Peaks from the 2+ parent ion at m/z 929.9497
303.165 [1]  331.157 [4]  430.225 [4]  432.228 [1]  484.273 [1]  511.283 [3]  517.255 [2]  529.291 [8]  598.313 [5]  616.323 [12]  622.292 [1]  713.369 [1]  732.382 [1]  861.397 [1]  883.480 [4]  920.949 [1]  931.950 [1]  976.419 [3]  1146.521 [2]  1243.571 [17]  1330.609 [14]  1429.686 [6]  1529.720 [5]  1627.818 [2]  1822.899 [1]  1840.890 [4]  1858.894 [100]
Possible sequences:
  SGSVVVSPGLDEEGEIER (prob. 90%)
PTMs: none; Chemical formula: C77H127N21O32; Bonds covered: 8 of 17; Neutral mass: 1857.885 Da; Residues whose order the peaks leave open: S1-S3, G9-L10, E12-R18
Matched peaks: a4 = 303.165, b4 = 331.157, b5 = 430.225, b6-18 = 511.283, b6 = 529.291, b7-18 = 598.313, b7 = 616.323, y11^2 = 622.292, b8 = 713.369, y7 = 861.397, b10 = 883.480, p-18^2 = 920.949, y8 = 976.419, y10 = 1146.521, y11 = 1243.571, y12 = 1330.609, y13 = 1429.686, y15 = 1627.818, p = 1858.894

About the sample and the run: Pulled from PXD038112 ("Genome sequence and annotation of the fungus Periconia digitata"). The sample was taken from Periconia digitata. Conditions of this sample: strain: Y3 (CNCM I-4278); material: mycelium. The digestion used trypsin. Instrument of acquisition: timsTOF Pro.